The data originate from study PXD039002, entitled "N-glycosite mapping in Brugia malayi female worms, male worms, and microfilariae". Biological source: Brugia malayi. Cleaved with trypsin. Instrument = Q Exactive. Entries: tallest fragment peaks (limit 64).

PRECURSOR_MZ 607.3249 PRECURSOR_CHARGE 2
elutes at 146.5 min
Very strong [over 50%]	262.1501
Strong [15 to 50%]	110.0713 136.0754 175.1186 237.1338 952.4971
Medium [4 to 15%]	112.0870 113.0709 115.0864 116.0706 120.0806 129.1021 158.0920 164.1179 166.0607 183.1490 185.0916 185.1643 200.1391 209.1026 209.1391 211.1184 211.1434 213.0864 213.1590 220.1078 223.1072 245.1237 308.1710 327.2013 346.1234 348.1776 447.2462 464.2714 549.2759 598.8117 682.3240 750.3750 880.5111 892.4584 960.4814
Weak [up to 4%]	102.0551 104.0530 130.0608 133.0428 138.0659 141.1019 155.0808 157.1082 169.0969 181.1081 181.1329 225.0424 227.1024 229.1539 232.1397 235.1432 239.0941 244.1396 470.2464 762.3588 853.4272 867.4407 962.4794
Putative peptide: VHARPIYDSR (prob. 99%)
Molecular formula: C53H84N18O15
Precursor error: -0.9 ppm
Residues the ladder does not order: V1-H2, P5-D8
Ion assignments:
  175.1186 y1
  262.1501 y2
  750.3750 y6
  237.1338 b2
  308.1710 b3
  464.2714 b4
  952.4971 b8
  157.1082 y1-H2O
  158.0920 y1-NH3
  244.1396 y2-H2O
  245.1237 y2-NH3
  960.4814 y8-NH3
  549.2759 y9-NH3^2
  447.2462 b4-NH3
  209.1391 a2
  598.8117 p-NH3^2
  181.1081 int HA-CO
  183.1490 int PI-CO
  209.1026 int HA
  211.1434 int PI
  110.0713 immonium H
  112.0870 immonium R-NH3
  136.0754 immonium Y